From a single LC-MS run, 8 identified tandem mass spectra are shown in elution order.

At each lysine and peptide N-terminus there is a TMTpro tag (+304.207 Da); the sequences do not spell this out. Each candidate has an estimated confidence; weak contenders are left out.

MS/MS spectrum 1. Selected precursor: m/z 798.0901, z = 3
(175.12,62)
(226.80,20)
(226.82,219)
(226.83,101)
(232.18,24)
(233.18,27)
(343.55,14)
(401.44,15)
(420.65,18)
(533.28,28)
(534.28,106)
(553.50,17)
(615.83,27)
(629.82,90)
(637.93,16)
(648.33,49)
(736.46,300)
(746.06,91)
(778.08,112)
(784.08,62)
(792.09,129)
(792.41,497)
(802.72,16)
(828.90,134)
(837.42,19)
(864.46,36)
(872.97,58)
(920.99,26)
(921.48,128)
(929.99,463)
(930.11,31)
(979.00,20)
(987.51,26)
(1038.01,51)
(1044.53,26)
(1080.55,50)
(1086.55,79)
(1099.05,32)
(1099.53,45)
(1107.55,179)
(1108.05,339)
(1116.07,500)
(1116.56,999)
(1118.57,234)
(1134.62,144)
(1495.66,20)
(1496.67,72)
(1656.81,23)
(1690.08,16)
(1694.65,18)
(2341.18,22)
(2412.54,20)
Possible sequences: {"NDNPQAASRPWDKER": 0.90}
PTMs: only the fixed ones
Formula: C90[13C]14H164N28[15N]4O32
Error: -2.3 ppm
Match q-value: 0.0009
Neutral mass: 2391.248 Da
Matched peaks:
175.12 y1+
736.46 y3+
1134.62 y6+
872.97 y12++
929.99 y13++
987.51 y14++
534.28 b2+
648.33 b3+
629.82 b9++
1656.81 b12+
828.90 b12++
864.46 y12-NH3++
920.99 y13-H2O++
921.48 y13-NH3++
979.00 y14-NH3++
792.09 prec-H2O+++
792.41 prec-NH3+++

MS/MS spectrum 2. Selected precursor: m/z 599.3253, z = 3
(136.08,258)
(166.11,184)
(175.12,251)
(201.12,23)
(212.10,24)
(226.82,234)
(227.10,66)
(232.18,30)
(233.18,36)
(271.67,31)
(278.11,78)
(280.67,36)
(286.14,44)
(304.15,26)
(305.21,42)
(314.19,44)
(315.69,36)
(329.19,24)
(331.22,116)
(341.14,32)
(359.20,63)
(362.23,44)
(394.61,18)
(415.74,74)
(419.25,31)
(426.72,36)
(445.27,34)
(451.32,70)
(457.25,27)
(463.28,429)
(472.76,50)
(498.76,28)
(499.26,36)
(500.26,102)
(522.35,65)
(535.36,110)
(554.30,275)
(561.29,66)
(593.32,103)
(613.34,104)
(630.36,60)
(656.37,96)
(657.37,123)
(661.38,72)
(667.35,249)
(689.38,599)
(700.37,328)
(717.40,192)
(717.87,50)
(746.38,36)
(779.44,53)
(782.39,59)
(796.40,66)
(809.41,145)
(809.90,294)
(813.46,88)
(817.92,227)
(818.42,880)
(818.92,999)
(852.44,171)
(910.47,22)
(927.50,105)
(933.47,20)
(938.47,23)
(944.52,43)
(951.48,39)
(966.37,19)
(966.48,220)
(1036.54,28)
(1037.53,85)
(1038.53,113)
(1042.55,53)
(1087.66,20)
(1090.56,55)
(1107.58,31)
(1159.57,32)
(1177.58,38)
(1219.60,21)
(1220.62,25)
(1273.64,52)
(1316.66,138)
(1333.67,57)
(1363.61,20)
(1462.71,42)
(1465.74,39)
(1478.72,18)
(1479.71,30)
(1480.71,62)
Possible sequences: {"GTPEYNISLGERR": 0.99}
PTMs: only the fixed ones
Formula: C71[13C]7H127N21[15N]2O25
Error: -0.5 ppm
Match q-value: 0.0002
Neutral mass: 1794.954 Da
Matched peaks:
175.12 y1+
331.22 y2+
166.11 y2++
630.36 y5+
315.69 y5++
717.40 y6+
359.20 y6++
415.74 y7++
944.52 y8+
472.76 y8++
1107.58 y9+
554.30 y9++
1333.67 y11+
667.35 y11++
717.87 y12++
362.23 b1+
463.28 b2+
689.38 b4+
852.44 b5+
966.48 b6+
1465.74 b11+
314.19 y2-NH3+
500.26 y4-NH3+
613.34 y5-NH3+
700.37 y6-NH3+
813.46 y7-NH3+
927.50 y8-NH3+
1090.56 y9-NH3+
1219.60 y10-NH3+
1316.66 y11-NH3+
445.27 b2-H2O+
661.38 a4+
593.32 prec-H2O+++
201.12 internal-IS
227.10 internal-PE
278.11 internal-YN
136.08 immonium Y
305.21 tag ion
1220.62 y10-NH3+ M+1

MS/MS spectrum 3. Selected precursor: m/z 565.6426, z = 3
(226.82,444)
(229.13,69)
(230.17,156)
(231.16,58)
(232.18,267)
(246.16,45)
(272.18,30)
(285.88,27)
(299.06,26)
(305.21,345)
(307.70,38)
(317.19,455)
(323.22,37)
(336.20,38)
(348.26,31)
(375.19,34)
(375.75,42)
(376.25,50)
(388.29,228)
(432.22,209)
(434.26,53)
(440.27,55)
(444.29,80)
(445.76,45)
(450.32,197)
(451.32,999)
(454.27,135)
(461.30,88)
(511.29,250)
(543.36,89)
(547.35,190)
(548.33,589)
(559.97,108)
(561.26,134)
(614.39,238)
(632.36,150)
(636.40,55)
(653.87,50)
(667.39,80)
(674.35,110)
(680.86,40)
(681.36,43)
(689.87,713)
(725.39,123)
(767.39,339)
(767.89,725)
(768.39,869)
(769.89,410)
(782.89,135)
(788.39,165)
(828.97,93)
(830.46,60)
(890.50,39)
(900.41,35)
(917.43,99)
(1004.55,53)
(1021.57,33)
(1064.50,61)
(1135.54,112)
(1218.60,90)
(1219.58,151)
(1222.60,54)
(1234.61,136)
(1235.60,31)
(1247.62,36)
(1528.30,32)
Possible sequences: {"RVAFENIEDAAR": 0.99}
PTMs: only the fixed ones
Formula: C67[13C]7H120N20[15N]2O23
Error: -0.7 ppm
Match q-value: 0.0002
Neutral mass: 1693.906 Da
Matched peaks:
246.16 y2+
317.19 y3+
432.22 y4+
561.26 y5+
674.35 y6+
788.39 y7+
917.43 y8+
1064.50 y9+
1135.54 y10+
1234.61 y11+
231.16 b1++
454.27 b5++
1021.57 b6+
511.29 b6++
632.36 b8++
689.87 b9++
725.39 b10++
229.13 y2-NH3+
900.41 y8-NH3+
543.36 b2-NH3+
272.18 b2-NH3++
614.39 b3-NH3+
307.70 b3-NH3++
890.50 b5-NH3+
445.76 b5-NH3++
1004.55 b6-NH3+
680.86 b9-H2O++
681.36 b9-NH3++
559.97 prec-NH3+++
305.21 tag ion

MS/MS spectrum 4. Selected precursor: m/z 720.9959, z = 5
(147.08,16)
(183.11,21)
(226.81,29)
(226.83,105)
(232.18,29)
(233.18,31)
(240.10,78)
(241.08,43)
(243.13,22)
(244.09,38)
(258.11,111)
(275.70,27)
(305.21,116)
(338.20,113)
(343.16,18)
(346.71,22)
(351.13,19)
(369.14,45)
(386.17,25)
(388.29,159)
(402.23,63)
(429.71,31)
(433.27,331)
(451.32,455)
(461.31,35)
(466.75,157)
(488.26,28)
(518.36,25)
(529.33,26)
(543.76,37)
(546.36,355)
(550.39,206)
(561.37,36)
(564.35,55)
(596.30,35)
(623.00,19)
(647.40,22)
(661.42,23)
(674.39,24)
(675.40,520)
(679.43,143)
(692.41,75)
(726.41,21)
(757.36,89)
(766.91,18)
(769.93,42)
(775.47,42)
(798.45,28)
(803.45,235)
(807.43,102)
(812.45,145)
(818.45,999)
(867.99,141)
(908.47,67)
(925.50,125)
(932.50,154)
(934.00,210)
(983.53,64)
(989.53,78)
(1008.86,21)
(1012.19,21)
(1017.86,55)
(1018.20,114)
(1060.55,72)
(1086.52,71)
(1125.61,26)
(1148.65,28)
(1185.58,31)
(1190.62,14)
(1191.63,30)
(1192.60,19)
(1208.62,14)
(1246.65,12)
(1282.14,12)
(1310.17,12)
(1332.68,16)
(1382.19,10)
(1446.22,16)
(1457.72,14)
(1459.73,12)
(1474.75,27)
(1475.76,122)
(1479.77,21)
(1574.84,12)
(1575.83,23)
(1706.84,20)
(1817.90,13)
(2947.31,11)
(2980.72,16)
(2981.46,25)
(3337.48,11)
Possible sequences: {"QLEQEQMKQDVPSFRPGDTVEVK": 0.99}
PTMs: only the fixed ones
Formula: C139[13C]21H261N35[15N]6O49S
Error: -0.2 ppm
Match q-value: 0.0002
Neutral mass: 3599.943 Da
Matched peaks:
451.32 y1+
550.39 y2+
275.70 y2++
679.43 y3+
1148.65 y8+
726.41 y10++
769.93 y11++
818.45 y12++
867.99 y13++
925.50 y14++
989.53 y15++
433.27 b1+
546.36 b2+
675.40 b3+
803.45 b4+
932.50 b5+
1060.55 b6+
812.45 b8++
934.00 b10++
983.53 b11++
1017.86 b21+++
1575.83 b22++
661.42 y3-H2O+
529.33 b2-NH3+
518.36 a2+
647.40 a3+
775.47 a4+
240.10 internal-EQ-H2O
243.13 internal-LE
244.09 internal-QD
258.11 internal-EQ
343.16 internal-QDV
386.17 internal-QEQ
488.26 internal-PSFR
561.37 internal-KQ
564.35 internal-MK
692.41 internal-QMK
807.43 internal-MKQD
305.21 tag ion
1018.20 b21+++ M+1

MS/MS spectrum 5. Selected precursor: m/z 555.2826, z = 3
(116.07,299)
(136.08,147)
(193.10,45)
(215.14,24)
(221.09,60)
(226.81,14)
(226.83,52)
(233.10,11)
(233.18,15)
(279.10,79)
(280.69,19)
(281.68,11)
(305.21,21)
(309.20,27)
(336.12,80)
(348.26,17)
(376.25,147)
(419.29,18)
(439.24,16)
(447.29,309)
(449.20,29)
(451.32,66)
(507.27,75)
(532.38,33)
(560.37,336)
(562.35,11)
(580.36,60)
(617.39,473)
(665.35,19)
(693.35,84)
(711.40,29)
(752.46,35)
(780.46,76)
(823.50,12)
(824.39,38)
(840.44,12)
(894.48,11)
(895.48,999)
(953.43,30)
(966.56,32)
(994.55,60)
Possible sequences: {"SDWMEMEK": 0.90}
PTMs: only the fixed ones
Formula: C60[13C]14H116N12[15N]4O22S2
Error: +1.0 ppm
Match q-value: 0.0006
Neutral mass: 1662.826 Da
Matched peaks:
451.32 y1+
580.36 y2+
711.40 y3+
840.44 y4+
507.27 b2+
693.35 b3+
824.39 b4+
953.43 b5+
562.35 y2-H2O+
281.68 y2-H2O++
665.35 a3+
305.21 tag ion

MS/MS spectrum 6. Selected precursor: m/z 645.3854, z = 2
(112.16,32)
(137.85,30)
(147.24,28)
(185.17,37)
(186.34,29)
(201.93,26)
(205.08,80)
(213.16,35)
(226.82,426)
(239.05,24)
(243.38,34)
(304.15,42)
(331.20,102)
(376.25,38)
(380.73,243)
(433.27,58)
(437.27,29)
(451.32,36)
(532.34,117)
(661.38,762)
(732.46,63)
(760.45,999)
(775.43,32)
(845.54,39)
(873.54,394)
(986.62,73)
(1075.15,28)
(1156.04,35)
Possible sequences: {"AGVEVILVGE": 0.99}
PTMs: only the fixed ones
Formula: C52[13C]7H101N11[15N]2O18
Error: -0.0 ppm
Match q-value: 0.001
Neutral mass: 1288.756 Da
Matched peaks:
205.08 y2+
304.15 y3+
376.25 b1+
433.27 b2+
532.34 b3+
661.38 b4+
760.45 b5+
873.54 b6+
986.62 b7+
732.46 a5+
845.54 a6+
185.17 internal-VI-CO
213.16 internal-VI

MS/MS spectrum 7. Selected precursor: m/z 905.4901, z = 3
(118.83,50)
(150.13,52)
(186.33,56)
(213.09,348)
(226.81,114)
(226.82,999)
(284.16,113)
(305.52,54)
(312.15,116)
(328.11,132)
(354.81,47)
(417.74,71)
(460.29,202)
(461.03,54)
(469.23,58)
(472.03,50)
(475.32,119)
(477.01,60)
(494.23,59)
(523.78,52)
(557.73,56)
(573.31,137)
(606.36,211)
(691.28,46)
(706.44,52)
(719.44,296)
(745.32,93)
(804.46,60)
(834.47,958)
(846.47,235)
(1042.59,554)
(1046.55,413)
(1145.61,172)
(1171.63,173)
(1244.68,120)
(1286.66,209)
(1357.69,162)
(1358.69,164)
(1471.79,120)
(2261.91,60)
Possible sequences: {"GLMLDPDVVIADEPVSALDVSVR": 0.99}
PTMs: only the fixed ones
Formula: C113[13C]7H201N27[15N]2O39S
Error: -1.8 ppm
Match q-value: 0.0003
Neutral mass: 2713.448 Da
Matched peaks:
460.29 y4+
846.47 y8+
1042.59 y10+
1171.63 y11+
1286.66 y12+
1357.69 y13+
475.32 b2+
606.36 b3+
719.44 b4+
834.47 b5+
1046.55 b7+
1145.61 b8+
1244.68 b9+
213.09 internal-DP
284.16 internal-PVS
312.15 internal-PDV
328.11 internal-DPD
1358.69 y13+ M+1

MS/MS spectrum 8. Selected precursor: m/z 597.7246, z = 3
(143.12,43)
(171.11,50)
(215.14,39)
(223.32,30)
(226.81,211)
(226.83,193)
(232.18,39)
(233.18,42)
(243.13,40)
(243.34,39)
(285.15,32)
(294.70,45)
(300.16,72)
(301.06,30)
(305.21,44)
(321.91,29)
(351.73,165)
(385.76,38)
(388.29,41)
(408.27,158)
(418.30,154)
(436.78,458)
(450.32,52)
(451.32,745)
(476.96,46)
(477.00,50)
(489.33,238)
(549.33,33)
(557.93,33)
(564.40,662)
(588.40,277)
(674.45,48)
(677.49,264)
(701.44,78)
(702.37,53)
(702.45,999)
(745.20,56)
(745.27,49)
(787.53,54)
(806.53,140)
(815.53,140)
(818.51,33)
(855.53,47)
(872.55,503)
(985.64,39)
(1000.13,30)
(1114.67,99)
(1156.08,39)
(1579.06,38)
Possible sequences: {"LAVNIGLEILK": 0.99}
PTMs: only the fixed ones
Formula: C71[13C]14H149N15[15N]4O21
Error: -0.4 ppm
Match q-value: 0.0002
Neutral mass: 1790.152 Da
Matched peaks:
451.32 y1+
564.40 y2+
677.49 y3+
806.53 y4+
418.30 b1+
489.33 b2+
588.40 b3+
702.45 b4+
815.53 b5+
872.55 b6+
985.64 b7+
1114.67 b8+
855.53 b6-NH3+
674.45 a4+
787.53 a5+
143.12 internal-AV-CO
171.11 internal-AV
215.14 internal-LE-CO
243.13 internal-LE
285.15 internal-AVN
300.16 internal-GLE
305.21 tag ion

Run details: Protease: trypsin. Spectra from Orbitrap Fusion Lumos.